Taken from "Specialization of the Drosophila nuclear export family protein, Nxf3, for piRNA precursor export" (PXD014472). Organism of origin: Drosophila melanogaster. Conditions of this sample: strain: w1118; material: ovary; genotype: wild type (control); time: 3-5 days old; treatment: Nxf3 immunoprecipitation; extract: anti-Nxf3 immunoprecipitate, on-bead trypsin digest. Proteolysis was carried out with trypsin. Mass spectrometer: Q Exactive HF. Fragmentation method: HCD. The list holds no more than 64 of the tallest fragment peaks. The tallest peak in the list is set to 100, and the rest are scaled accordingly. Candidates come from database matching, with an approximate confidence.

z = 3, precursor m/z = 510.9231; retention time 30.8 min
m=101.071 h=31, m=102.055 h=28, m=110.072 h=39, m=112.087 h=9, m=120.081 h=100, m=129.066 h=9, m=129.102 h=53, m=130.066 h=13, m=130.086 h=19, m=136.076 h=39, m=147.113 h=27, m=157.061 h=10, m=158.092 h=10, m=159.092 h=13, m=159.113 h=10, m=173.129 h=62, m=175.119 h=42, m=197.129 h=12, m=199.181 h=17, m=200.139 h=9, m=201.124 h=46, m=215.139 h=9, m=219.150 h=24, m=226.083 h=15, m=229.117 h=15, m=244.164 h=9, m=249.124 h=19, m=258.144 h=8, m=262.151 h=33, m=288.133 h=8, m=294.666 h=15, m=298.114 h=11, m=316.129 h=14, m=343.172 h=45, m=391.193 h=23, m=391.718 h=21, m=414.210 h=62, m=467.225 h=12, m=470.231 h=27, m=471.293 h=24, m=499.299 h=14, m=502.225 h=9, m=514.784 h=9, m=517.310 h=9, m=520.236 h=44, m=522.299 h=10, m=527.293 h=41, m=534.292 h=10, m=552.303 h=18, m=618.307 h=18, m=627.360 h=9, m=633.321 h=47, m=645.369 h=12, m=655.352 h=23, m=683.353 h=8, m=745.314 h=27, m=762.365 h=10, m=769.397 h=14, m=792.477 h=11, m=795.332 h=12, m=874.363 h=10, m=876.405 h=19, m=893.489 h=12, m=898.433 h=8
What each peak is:
- 175.119: y1 +R
- 262.151: y2 +S
- 391.193: y3 +E
- 520.236: y4 +E
- 633.321: y5 +L
- 762.365: y6 +E
- 876.405: y7 +N
- 343.172: b3 +RAN[Deamidated]
- 414.210: b4 +A
- 527.293: b5 +L
- 655.352: b6 +Q
- 769.397: b7 +N
- 898.433: b8 +E
- 158.092: y1-NH3
- 502.225: y4-H2O
- 499.299: a5
- 627.360: a6
- 101.071: immonium Q
- 102.055: immonium E
- 112.087: immonium R-NH3
Assignment: RAN[Deamidated]ALQNELEESR (confidence 0.98)
Mods: deamidation on N3
Elemental formula: C61H103N21O25
Calculated mass: 1529.7434 Da
Mass error: +2.7 ppm
Matched intensity: 37%
Bonds covered: 10 of 12
Measured neutral mass: 1529.747 Da
Order taken from the database: R1-N3